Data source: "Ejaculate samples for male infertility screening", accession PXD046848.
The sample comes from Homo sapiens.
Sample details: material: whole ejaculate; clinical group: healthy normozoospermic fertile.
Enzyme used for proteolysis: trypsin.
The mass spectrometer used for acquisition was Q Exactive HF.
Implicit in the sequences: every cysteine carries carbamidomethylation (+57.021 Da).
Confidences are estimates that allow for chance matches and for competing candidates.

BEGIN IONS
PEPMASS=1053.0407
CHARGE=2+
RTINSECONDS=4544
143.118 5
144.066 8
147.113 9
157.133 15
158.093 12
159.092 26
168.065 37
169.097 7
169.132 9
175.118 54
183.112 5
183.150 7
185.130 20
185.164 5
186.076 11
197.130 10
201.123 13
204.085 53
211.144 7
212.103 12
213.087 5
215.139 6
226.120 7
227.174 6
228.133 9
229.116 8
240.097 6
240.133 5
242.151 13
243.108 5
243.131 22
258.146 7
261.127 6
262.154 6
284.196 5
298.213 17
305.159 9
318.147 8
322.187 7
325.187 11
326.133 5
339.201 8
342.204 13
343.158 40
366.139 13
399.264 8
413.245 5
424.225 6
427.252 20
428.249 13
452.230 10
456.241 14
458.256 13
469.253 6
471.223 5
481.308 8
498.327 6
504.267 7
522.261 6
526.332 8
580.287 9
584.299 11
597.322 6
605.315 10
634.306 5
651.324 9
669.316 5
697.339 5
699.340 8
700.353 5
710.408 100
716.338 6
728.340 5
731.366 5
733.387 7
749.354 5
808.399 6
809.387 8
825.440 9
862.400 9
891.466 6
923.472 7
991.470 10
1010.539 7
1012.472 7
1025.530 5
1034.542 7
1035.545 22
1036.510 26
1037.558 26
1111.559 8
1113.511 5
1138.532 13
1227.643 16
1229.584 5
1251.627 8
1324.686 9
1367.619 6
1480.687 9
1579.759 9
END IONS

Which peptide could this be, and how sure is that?
ALLEVVNDLFEEQTDLEK [firm, 99%]

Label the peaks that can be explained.
147.113: y1; 157.133: a2; 185.130: b2; 258.146: y2-H2O; 298.213: b3; 399.264: a4; 427.252: b4; 498.327: a5; 504.267: y4; 526.332: b5; 605.315: y5; 716.338: y6-NH3; 733.387: y6; 862.400: y7; 991.470: y8; 1138.532: y9; 1251.627: y10; 1480.687: y12; 1579.759: y13